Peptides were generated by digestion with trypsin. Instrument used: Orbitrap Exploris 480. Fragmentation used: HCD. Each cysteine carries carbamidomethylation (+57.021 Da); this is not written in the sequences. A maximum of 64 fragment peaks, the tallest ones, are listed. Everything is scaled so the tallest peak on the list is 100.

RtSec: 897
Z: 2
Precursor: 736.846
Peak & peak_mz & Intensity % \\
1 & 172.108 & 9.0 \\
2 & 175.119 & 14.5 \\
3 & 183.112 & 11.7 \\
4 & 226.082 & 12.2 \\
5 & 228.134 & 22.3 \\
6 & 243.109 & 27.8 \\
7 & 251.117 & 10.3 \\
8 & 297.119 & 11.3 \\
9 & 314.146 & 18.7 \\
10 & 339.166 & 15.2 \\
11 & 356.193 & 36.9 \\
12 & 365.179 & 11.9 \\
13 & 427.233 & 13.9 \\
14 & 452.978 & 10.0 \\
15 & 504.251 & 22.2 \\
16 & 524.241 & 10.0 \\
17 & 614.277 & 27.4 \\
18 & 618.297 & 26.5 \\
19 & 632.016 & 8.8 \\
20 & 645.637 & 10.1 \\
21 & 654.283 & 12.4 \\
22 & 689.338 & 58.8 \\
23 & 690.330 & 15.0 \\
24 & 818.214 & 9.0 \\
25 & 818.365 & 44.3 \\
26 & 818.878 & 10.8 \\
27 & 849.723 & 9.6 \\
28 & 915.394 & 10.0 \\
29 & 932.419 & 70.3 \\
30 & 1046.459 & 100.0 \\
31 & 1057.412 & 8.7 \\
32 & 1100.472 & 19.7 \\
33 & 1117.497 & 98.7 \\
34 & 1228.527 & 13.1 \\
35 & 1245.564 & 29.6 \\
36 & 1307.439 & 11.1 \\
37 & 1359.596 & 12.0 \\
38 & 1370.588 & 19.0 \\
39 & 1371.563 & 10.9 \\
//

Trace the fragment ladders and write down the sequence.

A precursor at m/z 736.846 with charge 2+ means a neutral mass of 1471.677 Da.

y ladder, read from the C-terminal end, beginning with water plus a proton (19.018):
y1 175.119: +156.101 = R
y? 504.251: +329.132 = a gap (residues unknown)
y? 618.297: +114.046 = N
y? 689.338: +71.041 = A
y? 818.365: +129.027 = E
y? 932.419: +114.054 = N
y? 1046.459: +114.040 = N
y? 1117.497: +71.038 = A
y? 1245.564: +128.067 = Q
y? 1359.596: +114.032 = N
From the last y ion to the whole peptide (MH+): 113.09 = L/I

b series from the N-terminal end, starting value H+ (1.007):
b2 228.134: +227.127 = maybe A + R, or L/I + N, or Q + V; order not shown
b3 356.193: +128.059 = Q
b4 427.233: +71.040 = A

What the steps support is LNQANNEAN[gap 329.132]R; they leave the rest open. L = Leu or Ile.

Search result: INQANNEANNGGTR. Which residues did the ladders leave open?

329.132: NGGT, 329.134 by calculation
The peptide's calculated mass is 1471.676 Da.

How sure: 99%
Annotation: 1046.459 [y10]; 1117.497 [y11]; 932.419 [y9]; 689.338 [y7]; 818.365 [y8]; 356.193 [b3]; 1245.564 [y12]; 243.109 [internal-NQ]; 614.277 [y12-H2O^2]; 618.297 [y6]; 228.134 [b2]; 504.251 [y5]; 1100.472 [y11-NH3]; 314.146 [internal-NQA]; 339.166 [b3-NH3]; 175.119 [y1]; 427.233 [b4]; 1228.527 [y12-NH3]; 1359.596 [y13]; 524.241 [b5-NH3]; 915.394 [y9-NH3]